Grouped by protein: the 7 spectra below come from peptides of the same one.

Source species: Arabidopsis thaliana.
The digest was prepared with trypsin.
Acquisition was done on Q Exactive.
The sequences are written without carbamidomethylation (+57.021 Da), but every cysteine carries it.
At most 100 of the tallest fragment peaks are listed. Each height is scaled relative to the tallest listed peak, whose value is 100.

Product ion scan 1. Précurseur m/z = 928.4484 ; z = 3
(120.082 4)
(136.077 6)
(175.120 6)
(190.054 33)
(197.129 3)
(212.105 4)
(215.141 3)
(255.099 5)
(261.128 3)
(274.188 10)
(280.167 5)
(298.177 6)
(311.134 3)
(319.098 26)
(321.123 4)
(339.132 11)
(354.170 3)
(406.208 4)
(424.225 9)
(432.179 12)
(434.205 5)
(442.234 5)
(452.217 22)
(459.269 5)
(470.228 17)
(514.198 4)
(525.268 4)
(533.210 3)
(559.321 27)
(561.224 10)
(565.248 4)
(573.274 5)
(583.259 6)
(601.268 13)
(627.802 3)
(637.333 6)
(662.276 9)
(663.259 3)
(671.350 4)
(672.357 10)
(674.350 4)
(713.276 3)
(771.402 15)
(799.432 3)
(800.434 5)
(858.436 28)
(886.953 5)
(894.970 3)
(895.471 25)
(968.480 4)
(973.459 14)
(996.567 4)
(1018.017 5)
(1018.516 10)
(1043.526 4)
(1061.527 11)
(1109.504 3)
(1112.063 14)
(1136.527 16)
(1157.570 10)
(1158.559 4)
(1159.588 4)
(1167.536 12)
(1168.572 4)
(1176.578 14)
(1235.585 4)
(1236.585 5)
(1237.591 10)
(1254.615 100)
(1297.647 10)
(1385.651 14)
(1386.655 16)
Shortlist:
1) [Acetyl]-M[Oxidation]ELETSVYRPNVAVYDSPDGVEVR, high
Fragment annotation: [(175.120, "y1"), (274.188, "y2"), (559.321, "y5"), (280.167, "y5 2+"), (674.350, "y6"), (771.402, "y7"), (858.436, "y8"), (973.459, "y9"), (1136.527, "y10"), (1235.585, "y11"), (886.953, "y16 2+"), (968.480, "y17 2+"), (1018.017, "y18 2+"), (1061.527, "y19 2+"), (1112.063, "y20 2+"), (1176.578, "y21 2+"), (1297.647, "y23 2+"), (190.054, "b1"), (319.098, "b2"), (432.179, "b3"), (561.224, "b4"), (662.276, "b5"), (1167.536, "b9"), (255.099, "b2-CH4SO"), (212.105, "int PN"), (136.077, "Imm-Y"), (1018.516, "y18 2+ iso1"), (1236.585, "y11 iso1")]

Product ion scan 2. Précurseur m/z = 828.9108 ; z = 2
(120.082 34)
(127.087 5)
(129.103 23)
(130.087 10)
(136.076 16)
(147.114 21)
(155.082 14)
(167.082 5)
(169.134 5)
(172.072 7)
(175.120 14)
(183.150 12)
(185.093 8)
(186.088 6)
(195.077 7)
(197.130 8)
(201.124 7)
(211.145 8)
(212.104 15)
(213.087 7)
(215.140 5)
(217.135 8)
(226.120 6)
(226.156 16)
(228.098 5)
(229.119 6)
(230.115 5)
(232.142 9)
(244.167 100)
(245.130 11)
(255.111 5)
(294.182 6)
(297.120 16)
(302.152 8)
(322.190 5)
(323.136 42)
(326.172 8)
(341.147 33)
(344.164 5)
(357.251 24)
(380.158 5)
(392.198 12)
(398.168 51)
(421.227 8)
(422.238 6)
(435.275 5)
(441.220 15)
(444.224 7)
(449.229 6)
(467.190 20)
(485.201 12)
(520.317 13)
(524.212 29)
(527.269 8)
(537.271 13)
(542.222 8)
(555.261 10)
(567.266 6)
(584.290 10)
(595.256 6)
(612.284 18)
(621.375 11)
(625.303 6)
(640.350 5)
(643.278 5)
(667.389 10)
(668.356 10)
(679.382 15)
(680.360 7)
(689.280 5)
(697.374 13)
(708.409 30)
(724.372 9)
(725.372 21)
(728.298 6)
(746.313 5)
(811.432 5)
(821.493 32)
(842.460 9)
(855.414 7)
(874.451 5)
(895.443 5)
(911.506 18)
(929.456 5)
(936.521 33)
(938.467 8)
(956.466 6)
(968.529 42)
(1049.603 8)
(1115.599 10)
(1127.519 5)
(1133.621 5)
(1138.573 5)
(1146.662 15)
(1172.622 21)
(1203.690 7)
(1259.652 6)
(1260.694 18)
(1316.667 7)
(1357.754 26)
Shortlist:
1) [Gln->pyro-Glu]-QTQGSGFGPFFYLPK, high
Fragment annotation: [(147.114, "y1"), (244.167, "y2"), (357.251, "y3"), (520.317, "y4"), (667.389, "y5"), (911.506, "y7"), (968.529, "y8"), (1115.599, "y9"), (1172.622, "y10"), (1259.652, "y11"), (1316.667, "y12"), (213.087, "b2"), (341.147, "b3"), (398.168, "b4"), (485.201, "b5"), (542.222, "b6"), (746.313, "b8"), (129.103, "y1-H2O"), (130.087, "y1-NH3"), (226.156, "y2-H2O"), (195.077, "b2-H2O"), (323.136, "b3-H2O"), (380.158, "b4-H2O"), (467.190, "b5-H2O"), (524.212, "b6-H2O"), (728.298, "b8-H2O"), (185.093, "a2"), (127.087, "int GP-CO"), (155.082, "int GP"), (183.150, "int LP-CO"), (186.088, "int QG"), (211.145, "int LP"), (212.104, "int TQ-H2O"), (217.135, "int PF-CO"), (230.115, "int TQ"), (245.130, "int PF"), (302.152, "int FGP"), (392.198, "int PFF"), (555.261, "int PFFY"), (120.082, "Imm-F"), (136.076, "Imm-Y")]

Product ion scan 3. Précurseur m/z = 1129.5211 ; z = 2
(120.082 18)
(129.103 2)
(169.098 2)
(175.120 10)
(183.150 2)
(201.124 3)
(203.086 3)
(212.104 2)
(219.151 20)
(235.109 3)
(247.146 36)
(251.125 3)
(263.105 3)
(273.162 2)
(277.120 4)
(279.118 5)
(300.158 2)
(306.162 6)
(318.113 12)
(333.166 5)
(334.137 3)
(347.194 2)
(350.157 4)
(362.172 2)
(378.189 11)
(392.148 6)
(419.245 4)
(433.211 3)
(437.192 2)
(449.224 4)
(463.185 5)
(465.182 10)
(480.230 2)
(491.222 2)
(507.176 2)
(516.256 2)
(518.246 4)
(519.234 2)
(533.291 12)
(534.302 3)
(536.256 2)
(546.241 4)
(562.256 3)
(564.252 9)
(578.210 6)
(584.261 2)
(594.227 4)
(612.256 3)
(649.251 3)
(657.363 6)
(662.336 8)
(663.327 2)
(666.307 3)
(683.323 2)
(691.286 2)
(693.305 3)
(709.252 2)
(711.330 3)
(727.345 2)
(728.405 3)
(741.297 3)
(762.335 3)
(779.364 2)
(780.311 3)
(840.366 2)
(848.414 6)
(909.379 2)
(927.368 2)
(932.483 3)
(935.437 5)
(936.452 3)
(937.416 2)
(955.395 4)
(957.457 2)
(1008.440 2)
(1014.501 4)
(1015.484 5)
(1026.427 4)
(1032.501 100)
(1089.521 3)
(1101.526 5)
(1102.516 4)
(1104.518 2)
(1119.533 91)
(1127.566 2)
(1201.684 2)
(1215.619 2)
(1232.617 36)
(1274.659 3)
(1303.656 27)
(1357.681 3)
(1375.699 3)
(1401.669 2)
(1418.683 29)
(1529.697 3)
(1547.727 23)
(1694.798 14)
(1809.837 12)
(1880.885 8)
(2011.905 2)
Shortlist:
1) VFMADFEDALSPSWENLMR, high
Fragment annotation: [(175.120, "y1"), (306.162, "y2"), (419.245, "y3"), (533.291, "y4"), (662.336, "y5"), (848.414, "y6"), (1032.501, "y8"), (1119.533, "y9"), (1232.617, "y10"), (1303.656, "y11"), (1418.683, "y12"), (1547.727, "y13"), (1694.798, "y14"), (1809.837, "y15"), (2011.905, "y17"), (247.146, "b2"), (378.189, "b3"), (449.224, "b4"), (564.252, "b5"), (840.366, "b7"), (955.395, "b8"), (1026.427, "b9"), (1101.526, "y9-H2O"), (1102.516, "y9-NH3"), (1401.669, "y12-NH3"), (546.241, "b5-H2O"), (693.305, "b6-H2O"), (219.151, "a2"), (536.256, "a5"), (201.124, "int LS"), (203.086, "int MA"), (235.109, "int DF-CO"), (251.125, "int FM-CO"), (263.105, "int DF"), (277.120, "int FE"), (279.118, "int FM"), (300.158, "int DAL"), (318.113, "int MAD"), (350.157, "int FMA"), (392.148, "int DFE"), (463.185, "int ADFE"), (465.182, "int FMAD"), (507.176, "int DFED"), (727.345, "int PSWENL"), (120.082, "Imm-F")]

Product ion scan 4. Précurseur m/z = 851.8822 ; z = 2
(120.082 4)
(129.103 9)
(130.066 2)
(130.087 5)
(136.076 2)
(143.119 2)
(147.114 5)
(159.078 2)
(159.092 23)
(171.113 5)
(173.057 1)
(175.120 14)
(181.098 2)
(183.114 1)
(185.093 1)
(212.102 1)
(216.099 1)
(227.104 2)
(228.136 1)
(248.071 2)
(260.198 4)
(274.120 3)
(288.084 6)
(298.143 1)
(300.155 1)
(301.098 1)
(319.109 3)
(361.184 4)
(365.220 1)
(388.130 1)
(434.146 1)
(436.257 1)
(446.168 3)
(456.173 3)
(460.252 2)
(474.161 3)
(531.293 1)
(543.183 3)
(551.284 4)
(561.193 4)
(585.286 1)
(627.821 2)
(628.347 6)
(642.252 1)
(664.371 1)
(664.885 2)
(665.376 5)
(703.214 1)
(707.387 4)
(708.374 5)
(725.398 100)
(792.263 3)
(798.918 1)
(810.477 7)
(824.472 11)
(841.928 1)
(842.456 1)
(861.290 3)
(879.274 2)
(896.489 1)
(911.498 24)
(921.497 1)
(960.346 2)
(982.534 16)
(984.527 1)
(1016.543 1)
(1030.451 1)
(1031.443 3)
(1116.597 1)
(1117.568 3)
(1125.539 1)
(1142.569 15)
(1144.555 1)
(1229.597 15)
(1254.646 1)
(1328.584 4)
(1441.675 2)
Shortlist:
1) DGDWSCASVPPAVADR, high
Fragment annotation: [(175.120, "y1"), (361.184, "y3"), (460.252, "y4"), (531.293, "y5"), (628.347, "y6"), (725.398, "y7"), (824.472, "y8"), (911.498, "y9"), (982.534, "y10"), (1142.569, "y11"), (1229.597, "y12"), (173.057, "b2"), (288.084, "b3"), (474.161, "b4"), (561.193, "b5"), (792.263, "b7"), (707.387, "y7-H2O"), (708.374, "y7-NH3"), (1125.539, "y11-NH3"), (543.183, "b5-H2O"), (703.214, "b6-H2O"), (861.290, "b8-H2O"), (960.346, "b9-H2O"), (446.168, "a4"), (143.119, "int AV-CO"), (159.078, "int AS"), (171.113, "int AV"), (248.071, "int SC"), (274.120, "int WS"), (301.098, "int SCA-H2O"), (319.109, "int SCA"), (365.220, "int VPPA"), (436.257, "int PPAVA"), (551.284, "int PPAVAD"), (159.092, "Imm-W")]

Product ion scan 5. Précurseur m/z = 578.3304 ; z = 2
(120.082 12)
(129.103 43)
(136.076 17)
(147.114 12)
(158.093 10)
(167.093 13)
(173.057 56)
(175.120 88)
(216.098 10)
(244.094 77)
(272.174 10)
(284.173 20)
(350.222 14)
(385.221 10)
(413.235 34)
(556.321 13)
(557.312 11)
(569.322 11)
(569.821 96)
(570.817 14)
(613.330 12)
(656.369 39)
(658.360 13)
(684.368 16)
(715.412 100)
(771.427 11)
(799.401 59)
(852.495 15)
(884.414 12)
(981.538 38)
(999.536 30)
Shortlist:
1) RVEITGPVER, high
Fragment annotation: [(175.120, "y1"), (557.312, "y5"), (658.360, "y6"), (771.427, "y7"), (999.536, "y9"), (385.221, "b3"), (656.369, "b6"), (852.495, "b8"), (981.538, "b9"), (158.093, "y1-NH3"), (569.322, "parent-H2O 2+"), (569.821, "parent-NH3 2+")]

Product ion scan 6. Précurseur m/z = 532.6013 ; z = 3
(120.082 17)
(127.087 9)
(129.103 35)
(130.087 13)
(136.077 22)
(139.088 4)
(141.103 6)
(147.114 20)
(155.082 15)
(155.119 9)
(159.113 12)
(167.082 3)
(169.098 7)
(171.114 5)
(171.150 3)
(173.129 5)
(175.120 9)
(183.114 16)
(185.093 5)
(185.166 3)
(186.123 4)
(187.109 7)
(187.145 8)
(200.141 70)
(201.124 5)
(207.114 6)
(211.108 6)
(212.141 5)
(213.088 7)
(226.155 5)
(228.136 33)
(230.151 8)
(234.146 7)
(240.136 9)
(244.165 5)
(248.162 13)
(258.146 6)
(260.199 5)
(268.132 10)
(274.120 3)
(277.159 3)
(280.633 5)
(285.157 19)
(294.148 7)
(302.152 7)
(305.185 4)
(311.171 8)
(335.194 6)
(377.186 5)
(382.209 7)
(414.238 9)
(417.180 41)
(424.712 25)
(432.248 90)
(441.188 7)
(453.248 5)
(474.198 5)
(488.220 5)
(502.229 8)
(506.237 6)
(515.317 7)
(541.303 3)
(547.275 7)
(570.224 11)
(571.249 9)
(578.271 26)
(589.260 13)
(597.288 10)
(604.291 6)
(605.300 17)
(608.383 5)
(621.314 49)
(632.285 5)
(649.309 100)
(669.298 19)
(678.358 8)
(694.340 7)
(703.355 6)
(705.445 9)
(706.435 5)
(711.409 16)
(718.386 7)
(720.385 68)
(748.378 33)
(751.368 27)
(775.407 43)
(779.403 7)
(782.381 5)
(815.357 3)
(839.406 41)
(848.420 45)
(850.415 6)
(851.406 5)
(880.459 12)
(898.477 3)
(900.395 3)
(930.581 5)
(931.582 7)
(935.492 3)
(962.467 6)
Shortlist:
1) RYNSGAVPGFDPSTK, high
Fragment annotation: [(147.114, "y1"), (248.162, "y2"), (335.194, "y3"), (432.248, "y4"), (547.275, "y5"), (694.340, "y6"), (751.368, "y7"), (848.420, "y8"), (424.712, "y8 2+"), (578.271, "b5"), (649.309, "b6"), (748.378, "b7"), (129.103, "y1-H2O"), (130.087, "y1-NH3"), (230.151, "y2-H2O"), (414.238, "y4-H2O"), (280.633, "b5-H2O 2+"), (632.285, "b6-NH3"), (621.314, "a6"), (720.385, "a7"), (228.136, "int GAV"), (302.152, "int PGF"), (417.180, "int PGFD"), (120.082, "Imm-F"), (136.077, "Imm-Y")]

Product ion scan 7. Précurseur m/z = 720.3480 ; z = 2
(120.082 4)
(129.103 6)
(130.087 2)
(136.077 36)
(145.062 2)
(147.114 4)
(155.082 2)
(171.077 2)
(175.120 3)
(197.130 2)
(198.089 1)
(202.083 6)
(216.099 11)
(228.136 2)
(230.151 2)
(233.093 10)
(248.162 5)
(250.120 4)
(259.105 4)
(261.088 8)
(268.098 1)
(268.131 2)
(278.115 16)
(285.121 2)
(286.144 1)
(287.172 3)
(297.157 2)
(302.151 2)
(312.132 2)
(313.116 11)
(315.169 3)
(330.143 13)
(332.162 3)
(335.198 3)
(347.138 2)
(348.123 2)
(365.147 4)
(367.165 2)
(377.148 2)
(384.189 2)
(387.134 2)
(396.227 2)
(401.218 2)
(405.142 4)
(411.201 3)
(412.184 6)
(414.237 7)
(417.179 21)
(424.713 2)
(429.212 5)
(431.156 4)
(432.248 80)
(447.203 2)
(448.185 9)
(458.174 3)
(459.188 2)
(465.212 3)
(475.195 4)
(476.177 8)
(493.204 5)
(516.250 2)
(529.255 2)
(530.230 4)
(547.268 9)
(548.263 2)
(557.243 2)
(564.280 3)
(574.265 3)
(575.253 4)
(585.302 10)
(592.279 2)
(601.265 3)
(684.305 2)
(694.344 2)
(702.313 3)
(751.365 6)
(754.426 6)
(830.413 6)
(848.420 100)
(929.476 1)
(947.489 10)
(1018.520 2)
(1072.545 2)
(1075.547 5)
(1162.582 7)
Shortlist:
1) YNSGAVPGFDPSTK, high
Fragment annotation: [(147.114, "y1"), (248.162, "y2"), (335.198, "y3"), (432.248, "y4"), (694.344, "y6"), (751.365, "y7"), (848.420, "y8"), (424.713, "y8 2+"), (947.489, "y9"), (1018.520, "y10"), (1075.547, "y11"), (1162.582, "y12"), (278.115, "b2"), (365.147, "b3"), (493.204, "b5"), (592.279, "b6"), (129.103, "y1-H2O"), (130.087, "y1-NH3"), (230.151, "y2-H2O"), (414.237, "y4-H2O"), (830.413, "y8-H2O"), (929.476, "y9-H2O"), (261.088, "b2-NH3"), (347.138, "b3-H2O"), (348.123, "b3-NH3"), (405.142, "b4-NH3"), (475.195, "b5-H2O"), (476.177, "b5-NH3"), (574.265, "b6-H2O"), (575.253, "b6-NH3"), (250.120, "a2"), (465.212, "a5"), (564.280, "a6"), (145.062, "int SG"), (155.082, "int PG"), (197.130, "int VP"), (198.089, "int SGA-H2O"), (202.083, "int NS"), (216.099, "int SGA"), (228.136, "int GAV"), (259.105, "int NSG"), (302.151, "int PGF"), (315.169, "int SGAV"), (330.143, "int NSGA"), (401.218, "int VPGF"), (417.179, "int PGFD"), (601.265, "int PGFDPS"), (120.082, "Imm-F"), (136.077, "Imm-Y")]

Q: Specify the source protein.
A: Malate synthase (MLS, Q9LZC3).

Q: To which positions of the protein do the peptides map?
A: MELETSVYRPNVAVYDSPDGVEVR (1-24), RYNSGAVPGFDPSTK (67-81), YNSGAVPGFDPSTK (68-81), DGDWSCASVPPAVADR (85-100), RVEITGPVER (101-110), VFMADFEDALSPSWENLMR (123-141), QTQGSGFGPFFYLPK (215-229).

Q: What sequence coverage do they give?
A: Of 562 residues, they cover 99 (18%).